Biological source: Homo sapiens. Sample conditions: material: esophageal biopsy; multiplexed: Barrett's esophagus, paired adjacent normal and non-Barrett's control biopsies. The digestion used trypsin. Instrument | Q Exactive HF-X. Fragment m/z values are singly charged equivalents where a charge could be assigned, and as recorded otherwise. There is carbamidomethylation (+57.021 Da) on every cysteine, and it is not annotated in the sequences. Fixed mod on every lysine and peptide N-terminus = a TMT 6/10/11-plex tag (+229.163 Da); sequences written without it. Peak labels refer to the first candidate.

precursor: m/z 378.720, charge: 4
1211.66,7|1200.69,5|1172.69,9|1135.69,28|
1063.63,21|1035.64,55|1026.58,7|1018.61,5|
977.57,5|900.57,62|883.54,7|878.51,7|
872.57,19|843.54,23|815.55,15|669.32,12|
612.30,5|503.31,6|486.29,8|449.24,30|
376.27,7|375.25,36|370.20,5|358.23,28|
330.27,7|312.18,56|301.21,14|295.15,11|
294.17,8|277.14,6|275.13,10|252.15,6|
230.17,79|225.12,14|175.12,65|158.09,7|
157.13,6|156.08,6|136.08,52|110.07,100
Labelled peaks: 110.07 is H immonium | 136.08 is Y immonium | 158.09 is y1-NH3 | 175.12 is y1 | 225.12 is y3++ | 230.17 is whole tag | 275.13 is internal HH | 294.17 is y2-H2O | 295.15 is y2-NH3 | 301.21 is b1 | 312.18 is y2 | 358.23 is b2 | 449.24 is y3 | 486.29 is b3 | 612.30 is y4 | 669.32 is y5 | 815.55 is a4 | 843.54 is b4 | 872.57 is a5 | 883.54 is b5-NH3 | 900.57 is b5 | 1026.58 is y6 | 1035.64 is a6 | 1063.63 is b6 | 1172.69 is a7 | 1200.69 is b7 | 1211.66 is y8
Candidate: AGQKGYHHR (prob. 99%)
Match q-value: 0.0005
Precursor neutral mass: 1510.851 Da